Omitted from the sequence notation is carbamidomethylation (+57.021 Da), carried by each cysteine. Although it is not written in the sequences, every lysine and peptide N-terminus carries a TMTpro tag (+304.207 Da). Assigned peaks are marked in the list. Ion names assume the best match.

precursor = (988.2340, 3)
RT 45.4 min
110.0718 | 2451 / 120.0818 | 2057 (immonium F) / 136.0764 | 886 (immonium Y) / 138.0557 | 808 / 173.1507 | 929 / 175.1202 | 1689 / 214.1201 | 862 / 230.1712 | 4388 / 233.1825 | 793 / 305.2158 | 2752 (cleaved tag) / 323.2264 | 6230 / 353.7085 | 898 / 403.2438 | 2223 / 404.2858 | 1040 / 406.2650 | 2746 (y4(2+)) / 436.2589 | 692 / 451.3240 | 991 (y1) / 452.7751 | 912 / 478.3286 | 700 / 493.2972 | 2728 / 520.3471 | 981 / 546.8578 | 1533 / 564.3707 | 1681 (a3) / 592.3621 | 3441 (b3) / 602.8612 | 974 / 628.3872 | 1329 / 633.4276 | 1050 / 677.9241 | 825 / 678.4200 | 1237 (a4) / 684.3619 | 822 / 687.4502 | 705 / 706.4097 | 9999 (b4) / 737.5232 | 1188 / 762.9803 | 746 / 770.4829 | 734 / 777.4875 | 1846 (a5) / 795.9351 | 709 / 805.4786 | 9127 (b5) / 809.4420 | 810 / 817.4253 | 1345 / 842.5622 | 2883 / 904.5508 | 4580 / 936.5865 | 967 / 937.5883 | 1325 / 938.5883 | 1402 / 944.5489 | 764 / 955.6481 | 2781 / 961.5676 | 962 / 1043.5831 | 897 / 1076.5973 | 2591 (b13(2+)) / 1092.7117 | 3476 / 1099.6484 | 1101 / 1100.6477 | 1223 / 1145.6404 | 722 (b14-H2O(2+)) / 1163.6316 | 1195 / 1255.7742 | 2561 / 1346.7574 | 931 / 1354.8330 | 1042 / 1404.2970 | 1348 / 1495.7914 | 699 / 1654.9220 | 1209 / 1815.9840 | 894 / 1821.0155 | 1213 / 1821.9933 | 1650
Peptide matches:
* SSINVFSFQKNQYRGFK (0.90)
Modified residues: only the fixed ones
Formula: C118[13C]21H215N29[15N]6O35
Precursor mass error: +5.2 ppm
Intensity explained: 34%
Backbone bonds with an ion: 5 of 16
Protein match: Speckle-type BTB/POZ protein family member 3 (Spopfm3, E0CXI6)
Location: 102-118
Organism: Mus musculus
Observed mass: 2961.680 Da

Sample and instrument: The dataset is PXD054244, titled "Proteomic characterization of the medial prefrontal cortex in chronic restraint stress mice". organism=Mus musculus. Sample conditions: material: medial prefrontal cortex. Digestion of the proteins employed trypsin. Instrument for these spectra: Orbitrap Fusion Lumos.